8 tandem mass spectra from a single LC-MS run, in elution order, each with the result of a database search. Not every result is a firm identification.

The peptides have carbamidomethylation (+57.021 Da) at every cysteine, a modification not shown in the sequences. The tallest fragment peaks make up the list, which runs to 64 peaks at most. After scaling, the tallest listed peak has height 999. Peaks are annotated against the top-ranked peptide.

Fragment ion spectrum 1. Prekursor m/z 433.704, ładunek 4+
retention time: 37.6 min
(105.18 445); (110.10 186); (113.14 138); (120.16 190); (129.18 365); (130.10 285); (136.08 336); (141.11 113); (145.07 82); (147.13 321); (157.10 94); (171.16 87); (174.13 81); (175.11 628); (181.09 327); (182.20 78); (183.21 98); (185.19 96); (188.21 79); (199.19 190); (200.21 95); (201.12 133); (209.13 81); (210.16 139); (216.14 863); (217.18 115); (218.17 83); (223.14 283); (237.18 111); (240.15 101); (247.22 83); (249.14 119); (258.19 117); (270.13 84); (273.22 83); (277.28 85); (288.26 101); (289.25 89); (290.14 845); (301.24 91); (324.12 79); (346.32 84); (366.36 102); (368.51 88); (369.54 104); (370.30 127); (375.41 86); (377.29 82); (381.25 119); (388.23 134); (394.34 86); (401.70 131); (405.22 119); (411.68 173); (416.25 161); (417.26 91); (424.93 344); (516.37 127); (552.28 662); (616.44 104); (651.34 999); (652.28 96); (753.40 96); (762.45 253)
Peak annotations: none
Assignment: no peptide assigned
Observed mass: 1730.787 Da

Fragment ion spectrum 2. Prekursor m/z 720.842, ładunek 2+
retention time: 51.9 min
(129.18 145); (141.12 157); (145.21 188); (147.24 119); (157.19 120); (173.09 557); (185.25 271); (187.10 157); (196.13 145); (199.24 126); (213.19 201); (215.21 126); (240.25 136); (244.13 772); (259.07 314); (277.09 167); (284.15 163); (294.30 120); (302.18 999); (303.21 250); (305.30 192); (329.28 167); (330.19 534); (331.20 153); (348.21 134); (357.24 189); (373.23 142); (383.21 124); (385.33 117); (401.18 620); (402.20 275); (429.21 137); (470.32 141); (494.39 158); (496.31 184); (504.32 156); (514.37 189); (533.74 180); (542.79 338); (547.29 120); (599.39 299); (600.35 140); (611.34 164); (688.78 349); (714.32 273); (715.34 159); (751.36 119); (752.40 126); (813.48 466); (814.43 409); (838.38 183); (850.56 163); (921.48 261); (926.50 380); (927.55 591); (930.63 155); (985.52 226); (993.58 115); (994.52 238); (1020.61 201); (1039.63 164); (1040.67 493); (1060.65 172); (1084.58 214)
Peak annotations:
129.18  y1-18
145.21  a2
147.24  y1
173.09  b2
244.13  b3
329.28  a4
357.24  b4
496.31  y4
542.79  y9^2
599.39  y10^2
611.34  y5
813.48  b8-17
838.38  y7
927.55  b9-18
985.52  y8
1060.65  b10
1084.58  y9
Assignment: TAALVM(+15.99)NIDDM(+15.99)SK (90%)
Observed mass: 1439.669 Da

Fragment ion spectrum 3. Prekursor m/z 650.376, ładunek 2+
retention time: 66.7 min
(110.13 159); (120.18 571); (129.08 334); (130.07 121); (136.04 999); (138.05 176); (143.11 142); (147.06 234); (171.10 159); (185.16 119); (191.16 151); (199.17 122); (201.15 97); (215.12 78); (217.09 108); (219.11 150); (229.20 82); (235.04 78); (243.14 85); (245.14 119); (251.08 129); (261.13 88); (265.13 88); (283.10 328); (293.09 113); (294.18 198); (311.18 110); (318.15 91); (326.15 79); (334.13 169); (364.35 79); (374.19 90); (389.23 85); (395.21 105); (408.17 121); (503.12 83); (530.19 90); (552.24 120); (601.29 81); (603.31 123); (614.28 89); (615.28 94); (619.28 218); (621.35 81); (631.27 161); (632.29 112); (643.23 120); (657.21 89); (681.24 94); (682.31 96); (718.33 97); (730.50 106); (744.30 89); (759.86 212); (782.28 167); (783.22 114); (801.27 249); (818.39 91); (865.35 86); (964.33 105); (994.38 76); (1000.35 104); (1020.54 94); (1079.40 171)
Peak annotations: none
Assignment: no peptide assigned
Observed mass: 1298.737 Da

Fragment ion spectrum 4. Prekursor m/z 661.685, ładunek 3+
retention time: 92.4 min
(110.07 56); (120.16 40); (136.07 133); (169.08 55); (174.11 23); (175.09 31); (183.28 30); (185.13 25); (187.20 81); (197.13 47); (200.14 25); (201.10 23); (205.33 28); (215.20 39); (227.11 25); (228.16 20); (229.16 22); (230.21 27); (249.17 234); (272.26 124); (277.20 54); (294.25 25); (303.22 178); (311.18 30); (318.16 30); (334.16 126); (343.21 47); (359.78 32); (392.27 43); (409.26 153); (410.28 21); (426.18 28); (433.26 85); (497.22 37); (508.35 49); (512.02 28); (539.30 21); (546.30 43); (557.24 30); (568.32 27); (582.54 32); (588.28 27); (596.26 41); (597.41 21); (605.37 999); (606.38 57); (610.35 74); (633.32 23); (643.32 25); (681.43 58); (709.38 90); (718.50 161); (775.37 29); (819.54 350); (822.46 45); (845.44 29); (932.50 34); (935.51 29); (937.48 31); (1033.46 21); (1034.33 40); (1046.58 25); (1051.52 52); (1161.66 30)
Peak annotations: none
Assignment: unassigned
Observed mass: 1982.033 Da

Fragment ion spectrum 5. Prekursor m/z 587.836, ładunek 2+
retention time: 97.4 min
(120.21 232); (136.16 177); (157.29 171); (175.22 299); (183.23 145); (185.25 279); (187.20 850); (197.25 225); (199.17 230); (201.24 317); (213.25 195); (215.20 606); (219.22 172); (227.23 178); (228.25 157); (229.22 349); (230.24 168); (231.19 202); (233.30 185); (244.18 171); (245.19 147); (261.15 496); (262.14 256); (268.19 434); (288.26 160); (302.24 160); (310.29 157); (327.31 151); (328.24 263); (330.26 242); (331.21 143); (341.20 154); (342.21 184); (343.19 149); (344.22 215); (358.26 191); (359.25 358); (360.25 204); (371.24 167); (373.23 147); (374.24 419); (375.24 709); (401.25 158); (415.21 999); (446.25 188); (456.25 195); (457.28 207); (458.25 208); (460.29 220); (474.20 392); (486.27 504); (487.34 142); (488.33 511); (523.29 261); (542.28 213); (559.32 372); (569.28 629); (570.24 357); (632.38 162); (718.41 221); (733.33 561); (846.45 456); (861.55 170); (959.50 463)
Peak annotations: none
Assignment: none found
Observed mass: 1173.657 Da

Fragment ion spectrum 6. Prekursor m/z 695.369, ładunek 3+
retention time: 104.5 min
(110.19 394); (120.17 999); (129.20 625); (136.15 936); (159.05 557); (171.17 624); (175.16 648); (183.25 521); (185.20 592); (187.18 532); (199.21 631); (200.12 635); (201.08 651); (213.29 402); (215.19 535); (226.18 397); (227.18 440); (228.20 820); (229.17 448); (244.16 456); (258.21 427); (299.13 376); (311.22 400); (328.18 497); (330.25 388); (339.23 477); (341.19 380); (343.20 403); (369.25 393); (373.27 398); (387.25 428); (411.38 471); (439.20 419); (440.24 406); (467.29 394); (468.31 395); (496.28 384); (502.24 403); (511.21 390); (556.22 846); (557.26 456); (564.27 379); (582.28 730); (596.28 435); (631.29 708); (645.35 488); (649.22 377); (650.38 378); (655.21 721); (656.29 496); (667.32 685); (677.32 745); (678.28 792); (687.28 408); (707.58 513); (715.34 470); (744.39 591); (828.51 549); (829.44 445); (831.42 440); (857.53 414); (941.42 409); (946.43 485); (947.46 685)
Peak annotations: none
Assignment: unidentified
Observed mass: 2083.085 Da

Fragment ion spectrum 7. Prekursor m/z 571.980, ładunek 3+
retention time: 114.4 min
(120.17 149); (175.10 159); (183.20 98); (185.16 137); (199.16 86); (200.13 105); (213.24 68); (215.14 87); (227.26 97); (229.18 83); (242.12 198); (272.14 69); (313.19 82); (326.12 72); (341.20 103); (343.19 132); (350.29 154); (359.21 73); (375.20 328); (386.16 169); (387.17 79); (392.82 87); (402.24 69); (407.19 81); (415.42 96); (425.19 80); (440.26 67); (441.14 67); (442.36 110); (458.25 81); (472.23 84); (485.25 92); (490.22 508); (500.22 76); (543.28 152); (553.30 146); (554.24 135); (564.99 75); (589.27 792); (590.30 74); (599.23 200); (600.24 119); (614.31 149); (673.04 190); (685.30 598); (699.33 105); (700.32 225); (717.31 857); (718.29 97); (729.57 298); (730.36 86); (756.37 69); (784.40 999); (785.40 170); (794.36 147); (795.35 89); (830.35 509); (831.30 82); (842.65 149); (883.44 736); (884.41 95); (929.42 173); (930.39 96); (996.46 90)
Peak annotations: none
Assignment: no peptide assigned
Observed mass: 1712.918 Da

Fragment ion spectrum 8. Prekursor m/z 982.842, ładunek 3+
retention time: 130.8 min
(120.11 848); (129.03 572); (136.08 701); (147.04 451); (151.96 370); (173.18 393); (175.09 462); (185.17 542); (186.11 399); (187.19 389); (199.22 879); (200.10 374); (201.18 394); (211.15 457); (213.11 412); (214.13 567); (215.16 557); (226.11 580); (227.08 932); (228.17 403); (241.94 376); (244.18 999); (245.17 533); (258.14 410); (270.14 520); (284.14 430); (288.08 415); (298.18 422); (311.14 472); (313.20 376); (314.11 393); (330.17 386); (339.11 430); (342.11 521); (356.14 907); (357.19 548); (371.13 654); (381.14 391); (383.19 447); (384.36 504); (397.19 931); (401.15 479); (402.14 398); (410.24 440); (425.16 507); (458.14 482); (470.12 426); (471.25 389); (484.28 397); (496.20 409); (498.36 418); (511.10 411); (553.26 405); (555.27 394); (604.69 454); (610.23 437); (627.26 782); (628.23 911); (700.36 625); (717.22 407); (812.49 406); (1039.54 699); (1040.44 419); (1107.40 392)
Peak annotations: none
Assignment: not identified
Observed mass: 2945.504 Da

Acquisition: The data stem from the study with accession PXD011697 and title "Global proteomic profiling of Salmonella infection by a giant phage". Sample origin: Salmonella phage SPN3US. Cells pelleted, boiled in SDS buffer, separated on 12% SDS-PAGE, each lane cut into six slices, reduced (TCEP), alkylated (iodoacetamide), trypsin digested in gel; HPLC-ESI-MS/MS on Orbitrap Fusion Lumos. Recorded for this sample: material: cells; medium: M9CA medium with glucose. The proteins underwent trypsin digestion. Instrument | Orbitrap Fusion Lumos. MS2 resolution: low (0.5 m/z tolerance).